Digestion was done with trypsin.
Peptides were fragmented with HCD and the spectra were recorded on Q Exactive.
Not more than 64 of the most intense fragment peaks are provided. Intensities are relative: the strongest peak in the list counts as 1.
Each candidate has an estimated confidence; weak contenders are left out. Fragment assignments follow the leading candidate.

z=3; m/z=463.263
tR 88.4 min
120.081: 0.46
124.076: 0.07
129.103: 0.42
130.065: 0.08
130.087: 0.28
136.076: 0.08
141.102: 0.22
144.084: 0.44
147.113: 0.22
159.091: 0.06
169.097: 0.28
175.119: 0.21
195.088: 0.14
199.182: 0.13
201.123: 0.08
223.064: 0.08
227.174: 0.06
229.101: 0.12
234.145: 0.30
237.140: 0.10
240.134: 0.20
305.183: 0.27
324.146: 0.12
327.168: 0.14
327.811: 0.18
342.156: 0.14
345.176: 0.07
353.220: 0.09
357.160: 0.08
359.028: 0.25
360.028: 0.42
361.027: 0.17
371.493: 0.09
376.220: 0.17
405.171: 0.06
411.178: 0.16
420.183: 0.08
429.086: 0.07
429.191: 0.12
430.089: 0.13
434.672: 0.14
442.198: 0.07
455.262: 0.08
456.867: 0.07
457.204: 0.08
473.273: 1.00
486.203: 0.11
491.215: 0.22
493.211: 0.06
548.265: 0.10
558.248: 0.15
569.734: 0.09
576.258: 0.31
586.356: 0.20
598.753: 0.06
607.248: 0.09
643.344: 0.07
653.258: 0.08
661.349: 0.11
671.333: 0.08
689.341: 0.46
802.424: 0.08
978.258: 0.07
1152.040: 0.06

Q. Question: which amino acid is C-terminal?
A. That is lysine (K).

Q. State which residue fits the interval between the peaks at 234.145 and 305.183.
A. Gap: 71.038 | Match: alanine (A) | Residue mass: 71.037

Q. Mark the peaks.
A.
120.081: imm(F)
129.103: y1-H2O
130.087: y1-NH3
141.102: PA-CO internal
147.113: y1
169.097: PA internal
195.088: b2
199.182: II-CO internal
227.174: II internal
234.145: y2
237.140: y5²⁺
240.134: PAA internal
305.183: y3
324.146: b3-H2O
327.168: PAAS internal
342.156: b3
345.176: b6²⁺
353.220: LPAA internal
376.220: y4
411.178: b4-H2O
429.191: b4
455.262: y5-H2O
473.273: y5
548.265: a5
558.248: b5-H2O
576.258: b5
586.356: y6
661.349: a6
671.333: b6-H2O
689.341: b6
802.424: b7

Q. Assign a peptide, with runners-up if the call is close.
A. HGFSFIILPAASK [99%]

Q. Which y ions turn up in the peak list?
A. y1, y2, y3, y4, y5 and y6.

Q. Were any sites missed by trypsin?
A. No.